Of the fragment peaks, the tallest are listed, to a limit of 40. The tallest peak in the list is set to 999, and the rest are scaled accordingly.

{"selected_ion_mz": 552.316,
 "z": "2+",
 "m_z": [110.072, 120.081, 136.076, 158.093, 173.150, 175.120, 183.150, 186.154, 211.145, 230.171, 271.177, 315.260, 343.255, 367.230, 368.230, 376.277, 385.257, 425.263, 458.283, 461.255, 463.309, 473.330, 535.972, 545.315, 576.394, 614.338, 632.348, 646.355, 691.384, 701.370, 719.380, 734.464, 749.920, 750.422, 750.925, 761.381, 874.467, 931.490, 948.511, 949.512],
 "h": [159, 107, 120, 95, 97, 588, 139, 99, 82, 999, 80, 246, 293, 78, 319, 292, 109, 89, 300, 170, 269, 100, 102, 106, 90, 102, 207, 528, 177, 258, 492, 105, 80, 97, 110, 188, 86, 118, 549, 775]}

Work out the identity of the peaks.
175.120 → y1
385.257 → y3
646.355 → y6
761.381 → y7
343.255 → b1
458.283 → b2
545.315 → b3
632.348 → b4
719.380 → b5
158.093 → y1-NH3
271.177 → y2-NH3
368.230 → y3-NH3
614.338 → b4-H2O
701.370 → b5-H2O
315.260 → a1
691.384 → a5
183.150 → internal-PL-CO
211.145 → internal-PL
230.171 → tag ion

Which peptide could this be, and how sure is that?
(tmt)-IN(deam)SSSPLR
Certainty: 0.99

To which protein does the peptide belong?
Tumor necrosis factor ligand superfamily member 12 (Tnfsf12, O54907), residues 138 to 145.

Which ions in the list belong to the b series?
b1, b2, b3, b4 and b5.

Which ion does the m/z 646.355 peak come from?
The peak at m/z 646.355 is the ion y6, which here means the last 6 residues (SSSPLR), charge 1+.